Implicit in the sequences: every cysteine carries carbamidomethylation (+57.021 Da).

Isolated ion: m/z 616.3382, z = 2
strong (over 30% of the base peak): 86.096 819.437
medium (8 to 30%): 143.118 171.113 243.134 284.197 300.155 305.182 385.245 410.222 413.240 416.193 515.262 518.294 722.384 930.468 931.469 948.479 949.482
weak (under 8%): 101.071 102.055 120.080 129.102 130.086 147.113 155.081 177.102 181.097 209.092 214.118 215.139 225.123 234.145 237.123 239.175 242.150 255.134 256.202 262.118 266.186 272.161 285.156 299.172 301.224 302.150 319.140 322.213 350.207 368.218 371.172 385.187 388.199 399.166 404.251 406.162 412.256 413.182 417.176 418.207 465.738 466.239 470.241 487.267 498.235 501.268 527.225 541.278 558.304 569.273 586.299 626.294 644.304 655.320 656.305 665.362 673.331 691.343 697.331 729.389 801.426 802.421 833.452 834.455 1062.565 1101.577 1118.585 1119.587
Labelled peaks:
mz,ion
147.113,y1 +K
234.145,y2 +S
305.182,y3 +A
404.251,y4 +V
518.294,y5 +N
665.362,y6 +F
722.384,y7 +G
819.437,y8 +P
410.222,y8(2+)
948.479,y9 +Q[Deamidated]
1118.585,y11 +GI
171.113,b2 +LG
284.197,b3 +I
413.240,b4 +Q[Deamidated]
129.102,y1-H2O
130.086,y1-NH3
501.268,y5-NH3
801.426,y8-H2O
930.468,y9-H2O
465.738,y9-H2O(2+)
266.186,b3-H2O
143.118,a2
256.202,a3
385.245,a4
155.081,int. PG
214.118,int. NV
215.139,int. IQ[Deamidated]-CO
243.134,int. IQ[Deamidated]
262.118,int. FN
285.156,int. NVA
300.155,int. GIQ[Deamidated]
302.150,int. PGF
319.140,int. GFN
416.193,int. PGFN
418.207,int. GFNV
515.262,int. PGFNV
586.299,int. PGFNVA
86.096,imm. L/I
120.080,imm. F
466.239,y9-H2O(2+) M+1
931.469,y9-H2O M+1
949.482,y9 M+1
1119.587,y11 M+1
Proposed peptide: LGIQ[Deamidated]PGFNVASK
P(correct): 0.99
Runners-up: none
Modifications: deamidation on Q4
Elemental formula: C56H90N14O17
Precursor error: +0.8 ppm
Explained intensity: 81%
Bond coverage: 11 of 11
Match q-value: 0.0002
Protein match: Outer membrane protein beta-barrel domain-containing protein (CTM62_11425, A0A2D3L9X3)
Position in protein: 116-127
Observed mass: 1230.662 Da
Order not shown by the fragments: none

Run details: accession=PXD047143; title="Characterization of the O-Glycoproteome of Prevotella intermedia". The sample was prepared from Prevotella intermedia ATCC 25611 = DSM 20706. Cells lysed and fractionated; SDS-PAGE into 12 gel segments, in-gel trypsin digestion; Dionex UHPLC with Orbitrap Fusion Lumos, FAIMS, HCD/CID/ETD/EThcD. Conditions of this sample: strain: ATCC 25611. The proteins underwent trypsin digestion. Analysis was carried out on Orbitrap Fusion Lumos.